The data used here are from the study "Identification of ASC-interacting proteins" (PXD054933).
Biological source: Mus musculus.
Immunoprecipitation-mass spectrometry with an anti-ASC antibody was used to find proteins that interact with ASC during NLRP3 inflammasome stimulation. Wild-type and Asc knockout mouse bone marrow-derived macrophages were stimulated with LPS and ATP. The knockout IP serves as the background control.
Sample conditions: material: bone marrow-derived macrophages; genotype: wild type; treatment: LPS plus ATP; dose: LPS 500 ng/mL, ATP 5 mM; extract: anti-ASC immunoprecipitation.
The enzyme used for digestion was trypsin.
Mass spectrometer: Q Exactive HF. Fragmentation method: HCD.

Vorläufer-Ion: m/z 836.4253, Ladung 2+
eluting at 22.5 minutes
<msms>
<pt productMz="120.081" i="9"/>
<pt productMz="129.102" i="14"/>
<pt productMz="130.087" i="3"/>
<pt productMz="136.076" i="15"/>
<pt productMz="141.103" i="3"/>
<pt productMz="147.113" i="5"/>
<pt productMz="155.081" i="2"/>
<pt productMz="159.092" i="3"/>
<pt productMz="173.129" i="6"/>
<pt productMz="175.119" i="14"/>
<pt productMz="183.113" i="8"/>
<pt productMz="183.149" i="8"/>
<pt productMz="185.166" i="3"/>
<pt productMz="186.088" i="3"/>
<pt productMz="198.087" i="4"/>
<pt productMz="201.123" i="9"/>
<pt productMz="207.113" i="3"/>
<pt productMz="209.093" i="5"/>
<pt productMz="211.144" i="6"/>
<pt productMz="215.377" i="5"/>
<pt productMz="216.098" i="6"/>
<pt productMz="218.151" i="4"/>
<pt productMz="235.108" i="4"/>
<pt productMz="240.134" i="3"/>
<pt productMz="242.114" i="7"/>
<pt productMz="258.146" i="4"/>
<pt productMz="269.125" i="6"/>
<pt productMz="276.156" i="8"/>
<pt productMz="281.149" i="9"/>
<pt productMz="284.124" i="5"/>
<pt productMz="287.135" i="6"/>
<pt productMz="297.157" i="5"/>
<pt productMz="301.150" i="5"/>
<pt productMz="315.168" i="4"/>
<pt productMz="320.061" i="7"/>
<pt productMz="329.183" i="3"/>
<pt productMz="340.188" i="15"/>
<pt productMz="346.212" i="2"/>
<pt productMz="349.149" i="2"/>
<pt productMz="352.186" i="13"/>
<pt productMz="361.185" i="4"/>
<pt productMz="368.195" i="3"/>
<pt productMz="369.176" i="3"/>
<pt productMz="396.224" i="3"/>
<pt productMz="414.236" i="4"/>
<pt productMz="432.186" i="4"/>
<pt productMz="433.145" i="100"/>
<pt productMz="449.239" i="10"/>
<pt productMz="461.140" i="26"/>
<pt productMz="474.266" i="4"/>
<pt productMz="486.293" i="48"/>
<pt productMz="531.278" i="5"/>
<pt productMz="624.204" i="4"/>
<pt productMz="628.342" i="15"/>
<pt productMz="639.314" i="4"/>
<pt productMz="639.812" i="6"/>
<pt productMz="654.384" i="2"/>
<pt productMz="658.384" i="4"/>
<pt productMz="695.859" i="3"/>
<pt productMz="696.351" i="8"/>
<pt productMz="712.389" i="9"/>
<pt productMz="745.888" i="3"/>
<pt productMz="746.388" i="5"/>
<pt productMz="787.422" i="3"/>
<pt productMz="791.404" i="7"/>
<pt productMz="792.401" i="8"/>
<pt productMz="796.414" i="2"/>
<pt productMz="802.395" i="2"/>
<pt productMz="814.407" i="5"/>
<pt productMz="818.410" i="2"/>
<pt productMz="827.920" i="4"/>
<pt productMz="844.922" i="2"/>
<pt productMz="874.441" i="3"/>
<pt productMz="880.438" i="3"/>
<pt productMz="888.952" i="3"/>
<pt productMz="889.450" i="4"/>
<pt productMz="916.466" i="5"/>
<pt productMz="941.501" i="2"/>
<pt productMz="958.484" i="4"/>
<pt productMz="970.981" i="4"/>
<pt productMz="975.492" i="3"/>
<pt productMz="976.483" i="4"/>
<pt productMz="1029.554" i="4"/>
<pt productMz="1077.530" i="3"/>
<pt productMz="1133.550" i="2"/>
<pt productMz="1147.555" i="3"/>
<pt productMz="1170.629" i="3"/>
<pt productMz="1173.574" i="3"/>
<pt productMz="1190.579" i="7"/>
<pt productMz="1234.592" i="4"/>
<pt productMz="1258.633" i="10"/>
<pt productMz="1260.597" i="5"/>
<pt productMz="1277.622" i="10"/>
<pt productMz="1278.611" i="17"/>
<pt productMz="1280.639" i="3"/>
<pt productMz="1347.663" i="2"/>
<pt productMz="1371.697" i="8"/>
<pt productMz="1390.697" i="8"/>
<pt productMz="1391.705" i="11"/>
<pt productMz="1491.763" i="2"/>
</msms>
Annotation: {"y1-H2O": 129.102, "y1-NH3": 130.087, "y1": 147.113, "y2-NH3": 201.123, "y2": 218.151, "b2-NH3": 284.124, "b2": 301.150, "y3-NH3": 329.183, "y3": 346.212, "b3-H2O": 396.224, "b3": 414.236, "y4": 474.266, "y6": 658.384, "y7": 787.422, "parent-NH3 2+": 827.920, "y8": 916.466, "y9": 1029.554, "y11": 1258.633, "y12": 1371.697}
Proposed sequence: NK[+58.0055]LNDLEEALQQAK (40%)
Neutral mass: 1670.836 Da